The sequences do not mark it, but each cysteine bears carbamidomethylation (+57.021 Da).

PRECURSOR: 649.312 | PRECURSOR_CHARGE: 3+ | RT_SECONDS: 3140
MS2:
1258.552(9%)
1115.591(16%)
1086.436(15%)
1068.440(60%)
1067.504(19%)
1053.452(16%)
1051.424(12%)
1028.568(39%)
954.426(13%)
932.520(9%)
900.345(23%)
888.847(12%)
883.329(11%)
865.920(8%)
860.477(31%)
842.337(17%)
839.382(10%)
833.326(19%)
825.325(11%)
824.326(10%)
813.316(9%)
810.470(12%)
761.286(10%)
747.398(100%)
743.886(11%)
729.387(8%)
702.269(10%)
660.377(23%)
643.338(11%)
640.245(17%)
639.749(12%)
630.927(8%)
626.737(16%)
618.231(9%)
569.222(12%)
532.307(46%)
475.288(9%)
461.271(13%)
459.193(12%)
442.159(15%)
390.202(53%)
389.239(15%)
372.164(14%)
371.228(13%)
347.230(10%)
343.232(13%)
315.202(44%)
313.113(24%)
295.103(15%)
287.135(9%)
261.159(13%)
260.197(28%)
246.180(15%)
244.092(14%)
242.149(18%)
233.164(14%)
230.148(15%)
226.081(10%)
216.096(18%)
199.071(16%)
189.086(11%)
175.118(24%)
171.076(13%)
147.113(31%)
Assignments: y1 (147.113); a2 (189.086); b2-H2O (199.071); SQ internal (216.096); NE-H2O internal (226.081); NE internal (244.092); y2 (246.180); SQA internal (287.135); b3-H2O (313.113); y3 (347.230); SFH internal (372.164); b4-H2O (442.159); y4 (461.271); y5 (532.307); y6-NH3 (643.338); y6 (660.377); y7-H2O (729.387); y14++ (743.886); y7 (747.398); b7-H2O (813.316); y8 (860.477); b8-H2O (900.345); y10 (1028.568); b10-H2O (1068.440); b10 (1086.436); y11 (1115.591)
Candidates, best first:
  ESNESFHSPALSQANTVK | near certain, 99%
Mods: none
Molecular formula: C82H128N24O31
Calculated mass: 1944.9177 Da
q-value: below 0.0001
Protein's organism: Bacillus atrophaeus
Measured neutral mass: 1944.914 Da

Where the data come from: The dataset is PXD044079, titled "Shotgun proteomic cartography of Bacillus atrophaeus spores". organism=Bacillus atrophaeus ATCC 9372. Conditions of this sample: strain: ATCC 9372; material: spores; extract: SDS-PAGE single band, trypsin digest. The sample was digested using trypsin. The instrument was Q Exactive HF.